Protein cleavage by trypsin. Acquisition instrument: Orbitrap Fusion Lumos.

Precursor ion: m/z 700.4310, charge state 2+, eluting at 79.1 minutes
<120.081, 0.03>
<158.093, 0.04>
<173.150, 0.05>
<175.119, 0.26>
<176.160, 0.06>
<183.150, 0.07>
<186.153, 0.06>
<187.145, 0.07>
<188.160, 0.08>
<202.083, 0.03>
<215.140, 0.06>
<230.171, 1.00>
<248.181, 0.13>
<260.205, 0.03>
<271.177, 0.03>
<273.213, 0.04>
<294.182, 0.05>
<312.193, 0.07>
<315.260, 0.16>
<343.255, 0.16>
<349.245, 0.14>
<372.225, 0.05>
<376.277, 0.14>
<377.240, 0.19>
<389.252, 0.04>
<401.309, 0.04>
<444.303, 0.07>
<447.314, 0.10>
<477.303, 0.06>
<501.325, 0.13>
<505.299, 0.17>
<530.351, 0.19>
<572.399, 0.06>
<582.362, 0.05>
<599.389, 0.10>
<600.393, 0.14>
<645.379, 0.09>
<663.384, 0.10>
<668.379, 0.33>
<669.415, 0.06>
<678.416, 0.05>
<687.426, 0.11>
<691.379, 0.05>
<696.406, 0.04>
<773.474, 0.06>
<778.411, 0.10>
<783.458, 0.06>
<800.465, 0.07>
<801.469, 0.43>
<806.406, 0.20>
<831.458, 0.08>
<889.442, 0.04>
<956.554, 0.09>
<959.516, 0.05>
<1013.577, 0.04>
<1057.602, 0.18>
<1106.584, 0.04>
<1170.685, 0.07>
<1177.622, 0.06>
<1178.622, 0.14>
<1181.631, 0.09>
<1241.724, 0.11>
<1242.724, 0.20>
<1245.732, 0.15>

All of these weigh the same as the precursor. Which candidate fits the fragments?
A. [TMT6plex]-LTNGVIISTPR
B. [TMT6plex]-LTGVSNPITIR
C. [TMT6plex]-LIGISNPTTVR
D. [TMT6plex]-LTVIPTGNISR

It is B, [TMT6plex]-LTGVSNPITIR. How many b and y ions match? 5 for A, 12 for B, 3 for C and 5 for D.

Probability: 0.99
Annotated peaks:
230.171 whole tag
801.469 b6
175.119 y1
1057.602 y10
315.260 a1
343.255 b1
600.393 b4
501.325 b3
687.426 b5
599.389 y5
956.554 y9
444.303 b2
800.465 y7
312.193 internal PIT
572.399 a4
773.474 a6
669.415 b5-H2O
783.458 b6-H2O
294.182 internal PIT-H2O
582.362 y5-NH3
372.225 y3-NH3
158.093 y1-NH3
389.252 y3
696.406 y6-NH3
271.177 y2-NH3